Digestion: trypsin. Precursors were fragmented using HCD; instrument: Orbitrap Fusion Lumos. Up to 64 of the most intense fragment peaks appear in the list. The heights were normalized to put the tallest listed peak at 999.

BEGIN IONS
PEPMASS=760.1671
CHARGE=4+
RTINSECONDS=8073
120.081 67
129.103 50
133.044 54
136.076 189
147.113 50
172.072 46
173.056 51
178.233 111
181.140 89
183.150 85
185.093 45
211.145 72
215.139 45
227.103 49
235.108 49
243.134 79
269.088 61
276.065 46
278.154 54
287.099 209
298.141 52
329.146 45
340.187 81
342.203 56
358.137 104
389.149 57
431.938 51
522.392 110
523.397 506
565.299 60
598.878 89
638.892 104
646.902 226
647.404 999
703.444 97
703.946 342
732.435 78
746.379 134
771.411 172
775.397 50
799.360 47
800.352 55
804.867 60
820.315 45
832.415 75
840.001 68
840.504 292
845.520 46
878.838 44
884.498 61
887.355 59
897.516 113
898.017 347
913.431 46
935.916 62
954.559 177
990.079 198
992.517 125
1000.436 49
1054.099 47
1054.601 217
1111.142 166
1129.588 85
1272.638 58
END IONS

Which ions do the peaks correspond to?
181.140 (y1 +R[Label:13C(6)]) | 523.397 (y4 +K[Label:2H(4)]PL) | 598.878 (y10(2+)) | 647.404 (y11(2+) +P) | 431.938 (y11(3+)) | 703.946 (y12(2+) +L) | 840.504 (y14(2+) +C[Carbamidomethyl]I) | 898.017 (y15(2+) +D) | 954.559 (y16(2+) +L) | 990.079 (y17(2+) +A) | 1054.601 (y18(2+) +E) | 1111.142 (y19(2+) +L) | 173.056 (b2 +DG) | 287.099 (b3 +N) | 358.137 (b4 +A) | 638.892 (y11-NH3(2+)) | 269.088 (b3-H2O) | 799.360 (b9-H2O) | 913.431 (b10-NH3) | 172.072 (internal-GN) | 183.150 (internal-LP-CO) | 211.145 (internal-LP) | 215.139 (internal-TL) | 243.134 (internal-LE) | 276.065 (internal-DC[Carbamidomethyl]) | 389.149 (internal-LDC[Carbamidomethyl]) | 133.044 (Imm-C(cam))

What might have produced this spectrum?
1) DGNASGTTLLEALDC[Carbamidomethyl]ILPPTR[Label:13C(6)]PTDK[Label:2H(4)]PLR[Label:13C(6)], 98%

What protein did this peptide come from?
Elongation factor 1-alpha 1 (EEF1A1, P68104), residues 220 to 247 (other genes whose proteins hold it: 1).

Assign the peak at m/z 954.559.
What appears at m/z 954.559 is y16(2+), namely the last 16 residues (LDCILPPTRPTDKPLR), charge 2+.

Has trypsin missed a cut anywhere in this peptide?
None present.